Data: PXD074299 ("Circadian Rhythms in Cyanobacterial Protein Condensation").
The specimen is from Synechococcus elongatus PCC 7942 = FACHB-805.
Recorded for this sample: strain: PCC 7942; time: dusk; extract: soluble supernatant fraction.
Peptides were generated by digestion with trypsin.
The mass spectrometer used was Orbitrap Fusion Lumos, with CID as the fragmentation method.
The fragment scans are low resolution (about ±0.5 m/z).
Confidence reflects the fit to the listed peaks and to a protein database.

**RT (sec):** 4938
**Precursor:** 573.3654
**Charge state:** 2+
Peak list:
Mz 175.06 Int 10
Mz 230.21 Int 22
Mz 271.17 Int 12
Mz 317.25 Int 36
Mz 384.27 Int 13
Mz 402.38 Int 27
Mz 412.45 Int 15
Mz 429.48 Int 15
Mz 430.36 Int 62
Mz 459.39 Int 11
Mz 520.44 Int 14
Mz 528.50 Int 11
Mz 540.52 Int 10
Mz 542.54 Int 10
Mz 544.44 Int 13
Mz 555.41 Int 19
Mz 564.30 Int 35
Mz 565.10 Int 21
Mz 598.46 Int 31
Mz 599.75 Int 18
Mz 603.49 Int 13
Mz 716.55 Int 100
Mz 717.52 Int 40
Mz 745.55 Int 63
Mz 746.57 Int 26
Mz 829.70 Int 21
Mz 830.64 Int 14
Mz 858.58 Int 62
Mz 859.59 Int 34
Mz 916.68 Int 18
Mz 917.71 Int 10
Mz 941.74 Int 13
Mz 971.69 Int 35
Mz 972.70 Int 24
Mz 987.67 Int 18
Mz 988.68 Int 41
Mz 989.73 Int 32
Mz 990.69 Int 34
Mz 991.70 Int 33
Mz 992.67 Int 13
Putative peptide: (tmt)-SIPAFLLR
Estimated confidence: confident
Modifications: a TMT 6/10/11-plex tag on the N-terminus
Elemental formula: C52[13C]4H93N12[15N]O12
Monoisotopic mass: 1144.7171 Da
Precursor error: -0.8 ppm
Backbone bonds with an ion: 6 of 7
Observed mass: 1144.716 Da
Marked peaks: 175.06 [y1] | 716.55 [y6] | 829.70 [y7] | 317.25 [b1] | 430.36 [b2] | 598.46 [b4] | 745.55 [b5] | 858.58 [b6] | 971.69 [b7] | 271.17 [y2-NH3] | 384.27 [y3-NH3] | 412.45 [b2-H2O] | 402.38 [a2] | 564.30 [precursor-H2O^2] | 717.52 [y6 isotope] | 746.57 [b5 isotope] | 830.64 [y7 isotope] | 859.59 [b6 isotope] | 972.70 [b7 isotope]